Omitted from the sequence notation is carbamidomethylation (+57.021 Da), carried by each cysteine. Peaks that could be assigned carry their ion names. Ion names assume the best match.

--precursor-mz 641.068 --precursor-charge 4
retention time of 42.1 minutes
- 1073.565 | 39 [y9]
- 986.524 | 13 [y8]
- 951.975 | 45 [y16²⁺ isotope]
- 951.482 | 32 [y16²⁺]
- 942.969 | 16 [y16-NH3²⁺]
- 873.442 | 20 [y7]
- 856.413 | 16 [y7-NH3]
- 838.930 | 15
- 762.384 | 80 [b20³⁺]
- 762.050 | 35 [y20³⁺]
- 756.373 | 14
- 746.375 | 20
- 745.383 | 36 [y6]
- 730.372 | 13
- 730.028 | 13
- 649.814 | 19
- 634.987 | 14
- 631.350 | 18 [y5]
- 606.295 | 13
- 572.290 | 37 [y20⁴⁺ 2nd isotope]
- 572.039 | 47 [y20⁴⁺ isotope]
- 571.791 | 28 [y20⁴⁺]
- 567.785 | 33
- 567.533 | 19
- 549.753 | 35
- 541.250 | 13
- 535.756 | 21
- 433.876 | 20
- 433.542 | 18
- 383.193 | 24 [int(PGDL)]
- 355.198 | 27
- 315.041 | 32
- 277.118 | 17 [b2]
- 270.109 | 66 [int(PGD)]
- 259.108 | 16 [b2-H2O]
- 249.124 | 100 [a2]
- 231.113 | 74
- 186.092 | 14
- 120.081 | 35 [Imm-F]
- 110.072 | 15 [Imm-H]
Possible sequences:
1. EFPGDLPEHTNHLSLQNNQLEK via the M+1 peak	medium, 65%
2. EFPGDLPEHTN(deam)HLSLQNNQLEK	very low, 25%
Deamidation and a 13C precursor both add about 1 Da.
Protein: Podocan (PODN, Q7Z5L7)
Position in protein: 89-110
Taxon: Homo sapiens
Measured neutral mass: 2560.243 Da (M+1 peak)

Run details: Sample: Homo sapiens. Proteins were subjected to digestion with trypsin. The spectra were recorded with HCD fragmentation.